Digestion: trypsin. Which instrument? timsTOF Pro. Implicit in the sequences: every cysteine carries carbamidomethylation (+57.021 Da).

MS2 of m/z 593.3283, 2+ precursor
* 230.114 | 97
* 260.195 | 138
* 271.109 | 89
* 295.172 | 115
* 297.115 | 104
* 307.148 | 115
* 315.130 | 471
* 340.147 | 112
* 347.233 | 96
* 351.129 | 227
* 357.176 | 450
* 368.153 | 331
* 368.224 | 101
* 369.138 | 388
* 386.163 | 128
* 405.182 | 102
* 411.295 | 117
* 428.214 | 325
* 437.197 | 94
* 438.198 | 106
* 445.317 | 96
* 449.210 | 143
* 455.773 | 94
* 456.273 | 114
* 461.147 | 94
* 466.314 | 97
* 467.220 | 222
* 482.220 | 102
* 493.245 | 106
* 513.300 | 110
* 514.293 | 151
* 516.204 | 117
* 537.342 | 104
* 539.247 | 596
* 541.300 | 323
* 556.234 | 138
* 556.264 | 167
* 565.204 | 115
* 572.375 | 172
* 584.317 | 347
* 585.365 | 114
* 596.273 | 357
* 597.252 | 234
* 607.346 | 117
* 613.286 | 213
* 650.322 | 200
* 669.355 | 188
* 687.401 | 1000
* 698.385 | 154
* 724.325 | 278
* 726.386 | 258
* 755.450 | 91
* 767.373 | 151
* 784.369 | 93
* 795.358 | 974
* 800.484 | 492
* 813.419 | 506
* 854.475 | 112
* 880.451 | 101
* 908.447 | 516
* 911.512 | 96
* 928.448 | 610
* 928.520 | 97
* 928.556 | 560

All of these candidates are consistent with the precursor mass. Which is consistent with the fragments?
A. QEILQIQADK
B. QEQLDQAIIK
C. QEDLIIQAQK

Choice B (QEQLDQAIIK).

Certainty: high, 99%
Interpreted peaks: a2 230.114, y2 260.195, int(DQA) 315.130, int(QLD) 357.176, b3-H2O 368.153, b3-NH3 369.138, b3 386.163, int(LDQA) 428.214, y8-H2O++ 455.773, b4-NH3 482.220, y5 572.375, precursor-H2O++ 584.317, b5-NH3 597.252, y6 687.401, b6-H2O 724.325, b7-H2O 795.358, y7 800.484, b8-H2O 908.447, y8-NH3 911.512